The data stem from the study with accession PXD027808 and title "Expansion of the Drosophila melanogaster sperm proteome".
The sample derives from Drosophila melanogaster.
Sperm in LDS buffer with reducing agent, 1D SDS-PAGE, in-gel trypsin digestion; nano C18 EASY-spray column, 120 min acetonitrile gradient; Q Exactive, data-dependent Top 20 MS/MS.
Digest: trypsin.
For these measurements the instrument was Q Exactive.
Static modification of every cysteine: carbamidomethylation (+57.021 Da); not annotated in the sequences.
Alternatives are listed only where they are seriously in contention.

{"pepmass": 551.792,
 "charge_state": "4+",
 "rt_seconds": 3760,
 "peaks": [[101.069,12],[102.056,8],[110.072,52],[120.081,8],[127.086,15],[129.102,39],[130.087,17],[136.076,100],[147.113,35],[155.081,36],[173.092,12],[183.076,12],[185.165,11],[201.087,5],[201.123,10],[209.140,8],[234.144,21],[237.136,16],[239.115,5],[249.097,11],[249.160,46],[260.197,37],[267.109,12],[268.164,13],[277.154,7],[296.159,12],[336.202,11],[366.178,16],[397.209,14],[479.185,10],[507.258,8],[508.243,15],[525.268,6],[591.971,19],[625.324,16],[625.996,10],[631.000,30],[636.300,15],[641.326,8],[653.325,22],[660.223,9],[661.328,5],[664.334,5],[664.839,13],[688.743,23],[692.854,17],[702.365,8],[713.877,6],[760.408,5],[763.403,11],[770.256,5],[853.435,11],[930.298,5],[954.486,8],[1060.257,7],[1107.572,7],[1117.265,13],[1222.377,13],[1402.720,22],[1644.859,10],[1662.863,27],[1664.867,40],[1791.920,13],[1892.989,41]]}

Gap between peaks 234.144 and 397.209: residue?
The match is tyrosine (Y): gap 163.065, residue mass 163.063.

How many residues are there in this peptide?
Its length is 19 residues.

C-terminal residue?
It is lysine (K).

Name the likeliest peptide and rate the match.
EAIVEHVVHVHTSIQQYSK
Confidence in the match: 99%
Alternative assignments: none found

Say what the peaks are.
101.069	imm Q
102.056	a1
110.072	imm H
129.102	y1-H2O
130.087	y1-NH3
136.076	imm Y
147.113	y1
173.092	a2
183.076	b2-H2O
201.087	b2
201.123	SI internal
209.140	HV-CO internal
234.144	y2
237.136	HV internal
239.115	HT internal
249.097	EH-H2O internal
267.109	EH internal
296.159	b3-H2O
336.202	HVV internal
366.178	VEH internal
397.209	y3
507.258	y4-H2O
508.243	y4-NH3
525.268	y4
631.000	y16^3
636.300	y5-NH3
653.325	y5
661.328	b6-H2O
664.334	y11^2
713.877	y12^2
760.408	b7-H2O
763.403	y13^2
853.435	y7
954.486	y8
1644.859	y14-H2O
1662.863	y14
1791.920	y15

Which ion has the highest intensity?
The peak at m/z 136.076 comes from imm Y, that is, the immonium ion of tyrosine.